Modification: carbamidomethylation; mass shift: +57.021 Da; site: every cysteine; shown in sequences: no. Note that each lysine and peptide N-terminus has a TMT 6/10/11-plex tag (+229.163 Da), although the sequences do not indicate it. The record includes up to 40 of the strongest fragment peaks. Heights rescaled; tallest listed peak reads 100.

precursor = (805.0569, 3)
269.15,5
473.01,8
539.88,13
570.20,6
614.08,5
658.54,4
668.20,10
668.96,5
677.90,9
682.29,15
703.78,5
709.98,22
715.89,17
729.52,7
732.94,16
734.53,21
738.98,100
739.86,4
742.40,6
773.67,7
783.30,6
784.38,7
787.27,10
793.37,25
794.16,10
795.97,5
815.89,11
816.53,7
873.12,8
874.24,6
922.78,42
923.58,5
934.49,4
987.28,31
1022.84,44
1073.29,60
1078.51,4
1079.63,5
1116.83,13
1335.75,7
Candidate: NRWEEPGQQLYNVEATSY, 0.99
Precursor error: -2.5 ppm
Matched intensity: 45%
Bond coverage: 11 of 17
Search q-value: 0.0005
Precursor neutral mass: 2412.149 Da
Cleavage: one end was not made by the enzyme
Fragment matches:
269.15,5 <y(2)>
473.01,8 <b(5)^2>
539.88,13 <unknown>
570.20,6 <y(5)>
614.08,5 <b(8)^2>
658.54,4 <unknown>
668.20,10 <unknown>
668.96,5 <unknown>
677.90,9 <b(9)^2>
682.29,15 <unknown>
703.78,5 <unknown>
709.98,22 <unknown>
715.89,17 <unknown>
729.52,7 <unknown>
732.94,16 <unknown>
734.53,21 <b(10)^2>
738.98,100 <unknown>
739.86,4 <unknown>
742.40,6 <unknown>
773.67,7 <unknown>
783.30,6 <y(7)>
784.38,7 <unknown>
787.27,10 <unknown>
793.37,25 <unknown>
794.16,10 <unknown>
795.97,5 <unknown>
815.89,11 <b(11)^2>
816.53,7 <unknown>
873.12,8 <b(12)^2>
874.24,6 <unknown>
922.78,42 <b(13)^2>
923.58,5 <unknown>
934.49,4 <unknown>
987.28,31 <b(14)^2>
1022.84,44 <b(15)^2>
1073.29,60 <b(16)^2>
1078.51,4 <unknown>
1079.63,5 <unknown>
1116.83,13 <b(17)^2>
1335.75,7 <unknown>

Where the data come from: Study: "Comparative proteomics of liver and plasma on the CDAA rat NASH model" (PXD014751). Sample origin: Rattus norvegicus. Recorded for this sample: strain: Han Wistar (RjHan:WI); time: 12 weeks on diet; diet: CDAA and CSAA animals mixed in one TMT plex. The digestion used trypsin. These are CID spectra acquired on Orbitrap Fusion Lumos. Fragment masses are of low resolution, good to about 0.5 m/z.